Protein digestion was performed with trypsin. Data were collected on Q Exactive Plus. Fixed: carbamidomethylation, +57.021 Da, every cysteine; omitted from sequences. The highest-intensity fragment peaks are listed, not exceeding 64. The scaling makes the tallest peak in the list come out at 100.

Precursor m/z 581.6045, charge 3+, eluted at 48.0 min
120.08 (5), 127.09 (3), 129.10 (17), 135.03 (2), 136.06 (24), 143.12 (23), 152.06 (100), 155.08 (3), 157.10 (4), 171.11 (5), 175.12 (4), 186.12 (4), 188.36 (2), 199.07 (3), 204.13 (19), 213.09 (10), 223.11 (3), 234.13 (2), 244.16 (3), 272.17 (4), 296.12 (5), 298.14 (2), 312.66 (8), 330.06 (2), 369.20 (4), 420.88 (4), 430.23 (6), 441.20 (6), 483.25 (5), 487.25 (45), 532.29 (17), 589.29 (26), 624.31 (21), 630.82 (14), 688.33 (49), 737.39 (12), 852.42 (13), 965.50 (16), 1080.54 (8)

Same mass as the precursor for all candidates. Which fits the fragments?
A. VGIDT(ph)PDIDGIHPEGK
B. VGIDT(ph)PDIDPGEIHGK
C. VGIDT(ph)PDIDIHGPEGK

C

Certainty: 99%
Labelled peaks: int GP-CO 127.09, a2 129.10, int GI-CO 143.12, int GP 155.08, b2 157.10, int GI 171.11, y2-H2O 186.12, y2 204.13, int PD 213.09, y6++ 312.66, y7++ 369.20, y4 430.23, int PDID 441.20, y9++ 483.25, y5 487.25, y11++ 589.29, y6 624.31, y12-H3PO4++ 630.82, y13-H3PO4++ 688.33, y7 737.39, y8 852.42, y9 965.50, y10 1080.54